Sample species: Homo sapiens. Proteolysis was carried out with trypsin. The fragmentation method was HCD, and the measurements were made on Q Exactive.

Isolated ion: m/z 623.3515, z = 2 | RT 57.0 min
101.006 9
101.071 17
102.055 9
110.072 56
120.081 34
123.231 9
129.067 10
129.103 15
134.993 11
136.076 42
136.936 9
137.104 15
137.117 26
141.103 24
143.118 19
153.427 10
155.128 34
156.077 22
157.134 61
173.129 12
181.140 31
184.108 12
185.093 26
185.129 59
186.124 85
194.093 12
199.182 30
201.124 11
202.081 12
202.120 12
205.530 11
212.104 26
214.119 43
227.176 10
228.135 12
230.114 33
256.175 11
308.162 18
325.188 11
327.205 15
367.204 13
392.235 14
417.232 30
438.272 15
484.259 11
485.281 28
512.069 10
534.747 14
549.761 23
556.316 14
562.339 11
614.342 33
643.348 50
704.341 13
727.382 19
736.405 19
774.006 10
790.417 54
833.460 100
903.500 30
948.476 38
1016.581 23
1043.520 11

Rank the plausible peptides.
1) QTLLFSATQTK[Label:13C(6)15N(2)] (high, 99%)

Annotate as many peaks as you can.
a1 (101.071), F immonium (120.081), y1-H2O (137.117), y1 (155.128), a2 (202.120), b2-H2O (212.104), b2 (230.114), y2 (256.175), b3-H2O (325.188), y3-NH3 (367.204), b4-H2O (438.272), y4 (485.281), y5 (556.316), parent-H2O^2 (614.342), y6 (643.348), y7 (790.417), y8 (903.500), y9 (1016.581)

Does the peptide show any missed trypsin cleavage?
There are none.

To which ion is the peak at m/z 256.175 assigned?
m/z: 256.175 | Ion: y2 | Description: the last 2 residues (TK), charge 1+

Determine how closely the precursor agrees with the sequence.
The error is +2.3 ppm relative to the theoretical m/z of 623.3501.